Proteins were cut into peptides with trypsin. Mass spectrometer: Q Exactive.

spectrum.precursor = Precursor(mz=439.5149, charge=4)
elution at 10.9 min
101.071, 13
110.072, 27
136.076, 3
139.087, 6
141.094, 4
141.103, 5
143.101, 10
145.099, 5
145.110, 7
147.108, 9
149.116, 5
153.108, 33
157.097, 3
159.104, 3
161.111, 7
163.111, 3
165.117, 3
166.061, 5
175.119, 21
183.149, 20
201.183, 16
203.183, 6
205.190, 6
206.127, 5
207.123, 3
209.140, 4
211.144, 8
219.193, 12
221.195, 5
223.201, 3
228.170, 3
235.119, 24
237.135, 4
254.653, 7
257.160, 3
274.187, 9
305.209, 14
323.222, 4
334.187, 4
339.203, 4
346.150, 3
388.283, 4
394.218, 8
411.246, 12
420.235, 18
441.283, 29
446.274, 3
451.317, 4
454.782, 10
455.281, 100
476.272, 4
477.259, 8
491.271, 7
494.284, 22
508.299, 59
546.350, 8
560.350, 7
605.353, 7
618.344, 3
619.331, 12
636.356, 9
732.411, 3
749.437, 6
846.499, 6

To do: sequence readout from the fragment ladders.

The neutral mass is 1754.030 Da for the 4+ precursor at m/z 439.5149.

Starting from water plus a proton (19.018), the y series reads from the C-terminus:
y1 175.119: +156.101 = R
y2 274.187: +99.068 = V
y3 411.246: +137.059 = H
y4 508.299: +97.053 = P
y5 605.353: +97.054 = P
y7 846.499: +241.146 = a mass that would fit L/I + Q
From the last y ion to the intact peptide (MH+): 908.54 = a gap (residues unknown)

Take a proton (1.007) as the start and read the b series from the N-terminus:
b1 420.235: +419.228 = D with the terminal +304.21
b2 477.259: +57.024 = G

From b 477.259, y 846.499 and the neutral mass: 432.29 = K(+304.21)

The steps fix (+304.21)-DGK(+304.21)<gap 241.146>PPHVR, where a mass stands for residues that they leave open.

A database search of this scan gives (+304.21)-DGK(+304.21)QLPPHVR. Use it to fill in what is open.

Gap 241.146 -> QL (241.143)
Total: 1754.041 Da calculated, 1754.030 Da from the precursor.

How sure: 99%
Peak labels:
b3²⁺	455.28
y4	508.30
H immonium	110.07
int PH	235.12
y1	175.12
int LP-CO	183.15
b1	420.24
Q immonium	101.07
y3	411.25
y2	274.19
b2	477.26
int LP	211.14
y3-NH3	394.22
y4²⁺	254.65
y4-NH3	491.27
y5	605.35
y7	846.50
y3²⁺	206.13
int HV-CO	209.14
int QLP	339.20
int HV	237.14
int PHV	334.19
int PH-CO	207.12
b3-H2O²⁺	446.27
y2-NH3	257.16